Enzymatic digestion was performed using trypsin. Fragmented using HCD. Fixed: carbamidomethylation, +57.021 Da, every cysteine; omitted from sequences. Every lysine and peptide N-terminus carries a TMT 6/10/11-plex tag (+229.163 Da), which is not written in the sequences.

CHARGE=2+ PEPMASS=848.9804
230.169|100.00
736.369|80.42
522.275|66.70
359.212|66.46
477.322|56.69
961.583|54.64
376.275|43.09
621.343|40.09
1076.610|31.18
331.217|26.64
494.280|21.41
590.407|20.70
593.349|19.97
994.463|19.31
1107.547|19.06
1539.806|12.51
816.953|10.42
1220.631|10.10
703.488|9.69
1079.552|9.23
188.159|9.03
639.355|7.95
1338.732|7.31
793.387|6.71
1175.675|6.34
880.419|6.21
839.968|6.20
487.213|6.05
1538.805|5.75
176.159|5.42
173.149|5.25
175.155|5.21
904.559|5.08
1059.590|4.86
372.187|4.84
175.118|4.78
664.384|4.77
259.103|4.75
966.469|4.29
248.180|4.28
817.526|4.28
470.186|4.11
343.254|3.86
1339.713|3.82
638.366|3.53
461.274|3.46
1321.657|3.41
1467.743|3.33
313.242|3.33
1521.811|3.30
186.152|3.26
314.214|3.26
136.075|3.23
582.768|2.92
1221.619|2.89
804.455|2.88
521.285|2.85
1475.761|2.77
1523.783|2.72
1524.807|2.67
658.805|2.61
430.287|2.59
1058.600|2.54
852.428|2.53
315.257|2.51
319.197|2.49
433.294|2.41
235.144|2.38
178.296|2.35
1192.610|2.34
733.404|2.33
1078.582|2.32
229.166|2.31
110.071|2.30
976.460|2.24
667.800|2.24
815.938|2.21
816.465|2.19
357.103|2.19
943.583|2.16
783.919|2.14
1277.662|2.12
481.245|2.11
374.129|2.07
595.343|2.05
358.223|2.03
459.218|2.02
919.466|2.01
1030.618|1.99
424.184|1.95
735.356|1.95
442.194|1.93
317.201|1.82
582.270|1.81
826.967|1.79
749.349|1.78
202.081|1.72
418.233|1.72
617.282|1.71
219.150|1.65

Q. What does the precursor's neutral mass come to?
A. It comes to 1695.946 Da, via (m/z − 1.00728) × 2.

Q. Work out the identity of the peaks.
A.
m/z 376.28: y1
m/z 477.32: y2
m/z 590.41: y3
m/z 703.49: y4
m/z 817.53: y5
m/z 904.56: y6
m/z 961.58: y7
m/z 1076.61: y8
m/z 1175.68: y9
m/z 1338.73: y10
m/z 359.21: b1
m/z 522.28: b2
m/z 621.34: b3
m/z 736.37: b4
m/z 793.39: b5
m/z 880.42: b6
m/z 994.46: b7
m/z 1107.55: b8
m/z 1220.63: b9
m/z 943.58: y7-H2O
m/z 1058.60: y8-H2O
m/z 1059.59: y8-NH3
m/z 976.46: b7-H2O
m/z 331.22: a1
m/z 494.28: a2
m/z 593.35: a3
m/z 852.43: a6
m/z 966.47: a7
m/z 1079.55: a8
m/z 839.97: precursor-H2O++
m/z 202.08: internal SN
m/z 259.10: internal GSN
m/z 372.19: internal GSNL
m/z 374.13: internal N[Deamidated]GSN
m/z 136.08: immonium Y
m/z 230.17: cleaved tag

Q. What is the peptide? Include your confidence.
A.
#1 EYVN[Deamidated]GSNLITK (confident, 99%)

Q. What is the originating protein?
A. SLIT-ROBO Rho GTPase-activating protein 3 (SRGAP3, O43295, Homo sapiens), residues 445 to 455; it is shared, with other genes numbering 1.

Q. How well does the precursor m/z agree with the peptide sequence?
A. We calculate m/z 848.9797, so the error is +0.8 ppm.

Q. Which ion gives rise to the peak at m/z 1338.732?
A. It is y10 at m/z 1338.732: the last 10 residues (YVNGSNLITK), charge 1+.

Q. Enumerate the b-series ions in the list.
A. b1, b2, b3, b4, b5, b6, b7, b8 and b9.